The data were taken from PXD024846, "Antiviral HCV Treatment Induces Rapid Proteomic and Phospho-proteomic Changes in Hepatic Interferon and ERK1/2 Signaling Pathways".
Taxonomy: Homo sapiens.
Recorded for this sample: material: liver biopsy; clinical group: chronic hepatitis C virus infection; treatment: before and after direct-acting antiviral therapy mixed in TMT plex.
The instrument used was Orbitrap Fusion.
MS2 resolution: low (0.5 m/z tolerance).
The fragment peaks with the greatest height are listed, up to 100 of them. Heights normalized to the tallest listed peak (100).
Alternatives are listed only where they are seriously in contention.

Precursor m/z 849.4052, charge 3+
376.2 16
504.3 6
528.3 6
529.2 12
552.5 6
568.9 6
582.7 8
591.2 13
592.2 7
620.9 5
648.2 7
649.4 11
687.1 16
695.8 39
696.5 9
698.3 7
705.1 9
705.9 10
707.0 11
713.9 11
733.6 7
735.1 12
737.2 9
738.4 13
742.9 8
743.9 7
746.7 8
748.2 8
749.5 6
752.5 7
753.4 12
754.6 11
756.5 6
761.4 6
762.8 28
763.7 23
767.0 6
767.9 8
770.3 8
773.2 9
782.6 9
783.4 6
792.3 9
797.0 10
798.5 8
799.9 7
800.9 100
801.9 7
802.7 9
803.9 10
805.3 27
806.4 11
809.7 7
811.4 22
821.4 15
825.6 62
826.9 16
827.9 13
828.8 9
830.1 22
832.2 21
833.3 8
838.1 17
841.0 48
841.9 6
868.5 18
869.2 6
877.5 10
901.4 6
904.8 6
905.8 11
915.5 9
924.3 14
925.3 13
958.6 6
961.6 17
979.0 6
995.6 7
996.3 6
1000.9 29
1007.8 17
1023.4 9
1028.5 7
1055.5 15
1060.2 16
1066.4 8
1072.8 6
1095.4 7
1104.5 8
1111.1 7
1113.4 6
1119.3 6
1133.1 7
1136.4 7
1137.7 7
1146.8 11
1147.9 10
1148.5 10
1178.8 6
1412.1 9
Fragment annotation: 376.2 -> y1+ +K[TMT6plex], 504.3 -> y2+ +Q, 591.2 -> y3+ +S, 738.4 -> y4+ +M[Oxidation], 924.3 -> y6+ +DA, 1023.4 -> y7+ +V, 1136.4 -> y8+ +L, 568.9 -> y8++, 821.4 -> y13++, 649.4 -> b10++, 705.9 -> b11++ +I, 792.3 -> y5-NH3+, 753.4 -> b12-H2O++, 762.8 -> b13-H3PO4++ or b12++
Leading candidate: [TMT6plex]-EANNC[Carbamidomethyl]SS[Phospho]PAGILVDAM[Oxidation]SQK[TMT6plex]
Match probability: 85%
Close rivals: [TMT6plex]-EANNC[Carbamidomethyl]S[Phospho]SPAGILVDAM[Oxidation]SQK[TMT6plex] (confidence 10%)
Too few site-determining ions to place the modification firmly.
Formula: C96[13C]8H175N26[15N]2O39PS2; Mass error: -0.8 ppm; Cleavages seen: 9 of 18; From protein: Signal transducer and activator of transcription 5A (STAT5A, P42229); Organism: Homo sapiens; Measured neutral mass: 2545.194 Da; Order not fixed by the main ion series: E1-S6, S7-G10, D14-A15